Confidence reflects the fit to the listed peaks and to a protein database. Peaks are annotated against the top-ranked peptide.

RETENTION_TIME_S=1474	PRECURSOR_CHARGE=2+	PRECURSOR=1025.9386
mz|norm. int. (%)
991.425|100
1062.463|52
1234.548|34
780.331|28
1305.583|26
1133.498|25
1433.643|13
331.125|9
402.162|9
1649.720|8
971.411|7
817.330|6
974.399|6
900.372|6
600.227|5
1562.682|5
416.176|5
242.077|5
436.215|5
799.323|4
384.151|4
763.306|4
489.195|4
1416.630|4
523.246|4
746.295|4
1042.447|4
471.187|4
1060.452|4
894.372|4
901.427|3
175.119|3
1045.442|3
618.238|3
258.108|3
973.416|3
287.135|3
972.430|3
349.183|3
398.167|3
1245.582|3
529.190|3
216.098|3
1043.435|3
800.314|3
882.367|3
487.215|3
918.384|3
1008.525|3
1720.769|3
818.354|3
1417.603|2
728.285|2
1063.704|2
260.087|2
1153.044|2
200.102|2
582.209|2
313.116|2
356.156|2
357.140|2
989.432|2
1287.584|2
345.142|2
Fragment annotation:
| m/z | ion |
|---|---|
| 175.119 | y(1) |
| 200.102 | internal-QA |
| 216.098 | internal-SGA |
| 242.077 | b(3)-18 |
| 258.108 | internal-EQ |
| 260.087 | b(3) |
| 287.135 | internal-SGAA |
| 313.116 | b(4)-18 |
| 331.125 | b(4) |
| 345.142 | internal-SEQ |
| 349.183 | y(3) |
| 384.151 | b(5)-18 |
| 402.162 | b(5) |
| 416.176 | internal-ASEQ |
| 436.215 | y(4) |
| 471.187 | b(6)-18 |
| 489.195 | b(6) |
| 523.246 | y(5) |
| 600.227 | b(7)-18 |
| 618.238 | b(7) |
| 728.285 | b(8)-18 |
| 746.295 | b(8) |
| 763.306 | y(7)-17 |
| 780.331 | y(7) |
| 799.323 | b(9)-18 |
| 817.330 | b(9) |
| 894.372 | y(8) |
| 900.372 | b(10)-18 |
| 918.384 | b(10) |
| 971.411 | b(11)-18 |
| 973.416 | y(9)-18 |
| 974.399 | y(9)-17 |
| 991.425 | y(9) |
| 1042.447 | b(12)-18 |
| 1043.435 | b(12)-17 |
| 1045.442 | y(10)-17 |
| 1060.452 | b(12) |
| 1062.463 | y(10) |
| 1133.498 | y(11) |
| 1234.548 | y(12) |
| 1287.584 | y(13)-18 |
| 1305.583 | y(13) |
| 1433.643 | y(14) |
| 1562.682 | y(15) |
| 1649.720 | y(16) |
| 1720.769 | y(17) |
Best hit: DSGAASEQATAAPNPC(cam)SSSSR (prob. 0.99)
PTMs: carbamidomethylation on C16
Precursor mass error: -1.5 ppm
Bond coverage: 16 of 20
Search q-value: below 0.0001
Taxon: Homo sapiens
Observed mass: 2049.863 Da

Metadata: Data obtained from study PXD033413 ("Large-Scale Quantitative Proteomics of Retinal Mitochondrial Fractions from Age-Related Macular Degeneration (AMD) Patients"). The sample comes from Homo sapiens. Conditions of this sample: material: retinal pigment epithelium, organelle-enriched fraction; clinical group: no AMD (Minnesota Grading System stage 1). Proteolysis was carried out with trypsin. These spectra were measured on Orbitrap Fusion Lumos.